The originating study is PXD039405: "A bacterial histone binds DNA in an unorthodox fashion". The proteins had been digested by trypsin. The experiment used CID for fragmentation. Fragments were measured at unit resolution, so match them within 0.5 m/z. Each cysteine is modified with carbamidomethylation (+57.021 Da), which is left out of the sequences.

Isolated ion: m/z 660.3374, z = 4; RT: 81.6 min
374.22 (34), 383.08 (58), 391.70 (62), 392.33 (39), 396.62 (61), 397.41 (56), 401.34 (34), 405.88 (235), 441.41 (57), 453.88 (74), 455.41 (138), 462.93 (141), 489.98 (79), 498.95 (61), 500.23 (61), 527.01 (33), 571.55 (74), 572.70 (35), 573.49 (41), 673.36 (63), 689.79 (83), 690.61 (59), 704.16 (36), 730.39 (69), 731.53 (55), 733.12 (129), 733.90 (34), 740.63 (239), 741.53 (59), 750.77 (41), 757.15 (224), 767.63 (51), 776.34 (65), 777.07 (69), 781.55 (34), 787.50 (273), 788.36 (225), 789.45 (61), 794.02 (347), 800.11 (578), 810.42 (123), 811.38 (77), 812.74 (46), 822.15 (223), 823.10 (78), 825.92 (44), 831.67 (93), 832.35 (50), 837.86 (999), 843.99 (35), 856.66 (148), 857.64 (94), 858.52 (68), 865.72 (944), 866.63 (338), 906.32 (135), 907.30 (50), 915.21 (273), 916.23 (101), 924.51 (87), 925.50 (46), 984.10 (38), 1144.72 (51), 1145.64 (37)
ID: KLEASGSHVSYTAYGYHGTEVLIR (0.99)
Precursor mass error: +0.7 ppm
Intensity explained: 64%
Bond coverage: 17 of 23
Source protein: Uncharacterized protein (Bd2386, Q6MKK2)
Protein's organism: Bdellovibrio bacteriovorus
Order not shown by the fragments: S5-S7, A13-Y14, T19-E20, L22-R24
Ion assignments:
  401.34 y3
  405.88 b8^2
  455.41 b9^2
  462.93 y8^2
  500.23 y4
  673.36 b7
  689.79 y12^2
  730.39 y6
  733.12 y20^3
  740.63 y13^2
  757.15 y21^3
  776.34 b15^2
  787.50 y7
  800.11 y22^3
  810.42 b8
  811.38 b8 13C
  822.15 y14^2
  837.86 y23^3
  856.66 y15-18^2
  865.72 y15^2
  915.21 y16^2
  924.51 y8
  925.50 y8 13C
  1144.72 y10
  1145.64 y10 13C